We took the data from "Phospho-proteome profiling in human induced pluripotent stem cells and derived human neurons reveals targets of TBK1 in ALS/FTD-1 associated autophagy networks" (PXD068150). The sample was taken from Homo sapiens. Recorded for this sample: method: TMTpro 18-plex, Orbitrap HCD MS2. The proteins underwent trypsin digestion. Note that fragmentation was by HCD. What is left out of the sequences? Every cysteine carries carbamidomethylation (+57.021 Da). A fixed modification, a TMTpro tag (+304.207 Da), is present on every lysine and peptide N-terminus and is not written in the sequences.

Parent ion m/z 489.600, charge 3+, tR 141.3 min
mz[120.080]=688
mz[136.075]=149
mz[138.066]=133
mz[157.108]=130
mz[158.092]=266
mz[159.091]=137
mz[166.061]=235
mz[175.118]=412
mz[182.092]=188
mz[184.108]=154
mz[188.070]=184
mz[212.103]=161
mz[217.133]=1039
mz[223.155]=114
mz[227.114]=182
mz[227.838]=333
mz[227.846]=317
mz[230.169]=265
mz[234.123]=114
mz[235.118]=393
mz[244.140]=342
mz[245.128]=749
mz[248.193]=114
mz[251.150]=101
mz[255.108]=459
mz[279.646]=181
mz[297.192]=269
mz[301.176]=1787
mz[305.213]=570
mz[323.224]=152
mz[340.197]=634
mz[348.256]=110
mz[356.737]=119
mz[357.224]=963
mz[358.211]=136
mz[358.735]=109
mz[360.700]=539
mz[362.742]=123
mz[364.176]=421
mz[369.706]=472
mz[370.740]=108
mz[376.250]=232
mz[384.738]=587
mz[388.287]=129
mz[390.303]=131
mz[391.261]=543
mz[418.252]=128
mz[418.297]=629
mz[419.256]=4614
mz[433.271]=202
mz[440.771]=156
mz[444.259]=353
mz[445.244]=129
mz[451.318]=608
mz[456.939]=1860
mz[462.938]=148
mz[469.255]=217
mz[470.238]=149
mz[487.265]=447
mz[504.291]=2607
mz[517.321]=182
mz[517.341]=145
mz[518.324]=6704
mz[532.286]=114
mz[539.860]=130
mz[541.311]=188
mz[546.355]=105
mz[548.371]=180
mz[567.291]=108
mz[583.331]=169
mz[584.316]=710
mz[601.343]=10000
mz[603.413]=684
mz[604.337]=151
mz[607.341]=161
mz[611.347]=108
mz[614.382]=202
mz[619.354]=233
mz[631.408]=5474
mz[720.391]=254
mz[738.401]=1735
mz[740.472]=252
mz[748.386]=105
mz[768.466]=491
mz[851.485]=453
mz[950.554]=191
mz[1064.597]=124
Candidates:
1) NVIHPFLS[+79.9663]R (99%)
PTMs: phosphorylation on S8 | Calculated monoisotopic mass: 1465.7767 Da | Bond coverage: 5 of 8 | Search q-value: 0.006 | From protein: Valine--tRNA ligase (VARS1, P26640) | Protein positions: 563-571 | Neutral mass: 1465.778 Da | Order not fixed by the main ion series: P5-S8
Marked peaks: 120.080 imm. F | 157.108 y1-H2O | 158.092 y1-NH3 | 175.118 y1 | 217.133 internal PF-CO | 223.155 internal IH-CO | 235.118 internal HP | 244.140 y2-H3PO4 | 245.128 internal PF | 251.150 internal IH | 301.176 y5-H3PO4^2+ | 305.213 tag ion | 357.224 y3-H3PO4 | 358.211 internal PFL | 369.706 y6-H3PO4^2+ | 384.738 b4^2+ | 391.261 a1 | 419.256 b1 | 456.939 p-H3PO4^3+ | 504.291 y4-H3PO4 | 518.324 b2 | 601.343 y5-H3PO4 | 603.413 a3 | 614.382 b3-NH3 | 631.408 b3 | 738.401 y6-H3PO4 | 740.472 a4 | 768.466 b4 | 851.485 y7-H3PO4 | 950.554 y8-H3PO4